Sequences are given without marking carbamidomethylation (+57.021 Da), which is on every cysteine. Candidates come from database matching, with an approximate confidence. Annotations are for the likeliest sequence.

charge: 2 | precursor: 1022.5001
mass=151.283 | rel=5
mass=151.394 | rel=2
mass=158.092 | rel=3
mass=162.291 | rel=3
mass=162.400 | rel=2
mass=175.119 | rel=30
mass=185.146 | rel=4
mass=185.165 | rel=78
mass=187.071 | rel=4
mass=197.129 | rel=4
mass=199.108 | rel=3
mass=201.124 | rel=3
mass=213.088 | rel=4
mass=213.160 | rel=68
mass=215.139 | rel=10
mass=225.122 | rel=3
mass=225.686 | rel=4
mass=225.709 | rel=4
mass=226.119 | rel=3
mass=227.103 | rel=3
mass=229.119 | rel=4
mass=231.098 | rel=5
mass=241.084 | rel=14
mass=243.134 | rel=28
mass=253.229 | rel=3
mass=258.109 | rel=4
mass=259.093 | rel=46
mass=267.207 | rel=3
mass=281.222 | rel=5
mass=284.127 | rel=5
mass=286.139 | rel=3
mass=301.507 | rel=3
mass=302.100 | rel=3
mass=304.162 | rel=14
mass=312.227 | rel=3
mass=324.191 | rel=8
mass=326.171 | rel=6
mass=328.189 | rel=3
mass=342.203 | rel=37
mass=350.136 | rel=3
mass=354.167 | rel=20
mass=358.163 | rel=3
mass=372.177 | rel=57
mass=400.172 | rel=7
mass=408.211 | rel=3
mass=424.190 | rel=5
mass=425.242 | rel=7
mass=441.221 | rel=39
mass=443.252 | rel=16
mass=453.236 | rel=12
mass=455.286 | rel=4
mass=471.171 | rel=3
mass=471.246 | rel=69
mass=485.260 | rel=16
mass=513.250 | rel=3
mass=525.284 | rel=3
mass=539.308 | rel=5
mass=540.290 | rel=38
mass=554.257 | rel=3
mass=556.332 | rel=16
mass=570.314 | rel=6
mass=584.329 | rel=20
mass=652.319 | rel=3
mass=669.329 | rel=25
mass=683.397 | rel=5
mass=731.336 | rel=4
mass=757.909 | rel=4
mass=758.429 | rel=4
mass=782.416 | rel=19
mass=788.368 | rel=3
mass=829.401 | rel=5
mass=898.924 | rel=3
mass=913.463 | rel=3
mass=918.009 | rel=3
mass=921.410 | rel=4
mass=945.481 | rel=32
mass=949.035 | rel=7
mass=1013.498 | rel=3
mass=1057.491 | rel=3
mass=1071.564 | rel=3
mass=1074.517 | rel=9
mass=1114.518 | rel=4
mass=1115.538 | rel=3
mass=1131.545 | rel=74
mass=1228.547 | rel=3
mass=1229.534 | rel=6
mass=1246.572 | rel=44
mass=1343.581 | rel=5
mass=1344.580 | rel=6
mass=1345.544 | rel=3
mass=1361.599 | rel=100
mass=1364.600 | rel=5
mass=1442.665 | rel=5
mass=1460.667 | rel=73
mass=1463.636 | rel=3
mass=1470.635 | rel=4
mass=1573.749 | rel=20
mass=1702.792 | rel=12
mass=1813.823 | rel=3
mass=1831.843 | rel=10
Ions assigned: 1361.599 = y11, 185.165 = a2, 1131.545 = y9, 1460.667 = y12, 471.246 = b4, 213.160 = b2, 372.177 = internal-IEE, 259.093 = internal-EE, 1246.572 = y10, 441.221 = y3, 540.290 = y4, 342.203 = b3, 945.481 = y7, 175.119 = y1, 243.134 = internal-IE, 669.329 = y5, 354.167 = internal-IEE-H2O, 1573.749 = y13, 584.329 = b5, 782.416 = y6, 485.260 = internal-IEEL, 556.332 = a5, 443.252 = a4, 241.084 = internal-EE-H2O, 304.162 = y2, 1702.792 = y14, 453.236 = b4-H2O, 215.139 = internal-IE-CO, 1831.843 = y15, 1074.517 = y8, 324.191 = b3-H2O, 1344.580 = y11-NH3, 1229.534 = y10-NH3, 1343.581 = y11-H2O, 1442.665 = y12-H2O, 231.098 = internal-EE-CO, 683.397 = b6, 424.190 = y3-NH3, 1114.518 = y9-NH3, 229.119 = internal-EV, 187.071 = internal-GE, 350.136 = internal-GEY, 328.189 = internal-LVD, 1813.823 = y15-H2O, 1013.498 = prec-H2O 2+, 158.092 = y1-NH3, 302.100 = internal-DGE, 201.124 = internal-EV-CO, 1057.491 = y8-NH3, 225.122 = internal-IE-H2O
Match: VIEELVDDGEYLEVHER
Confidence: moderate, 70%
Lower-ranked matches: VIEEIVDDGEYLEVHER [very low, 25%]
I/L variants: identical fragment masses.
Measured neutral mass: 2042.986 Da

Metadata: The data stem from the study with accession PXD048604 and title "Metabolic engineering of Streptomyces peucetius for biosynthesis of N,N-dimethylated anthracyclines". Sample: Streptomyces peucetius subsp. caesius. Proteins were proteolysed with trypsin. MS2 spectra: HCD, acquired on Q Exactive HF.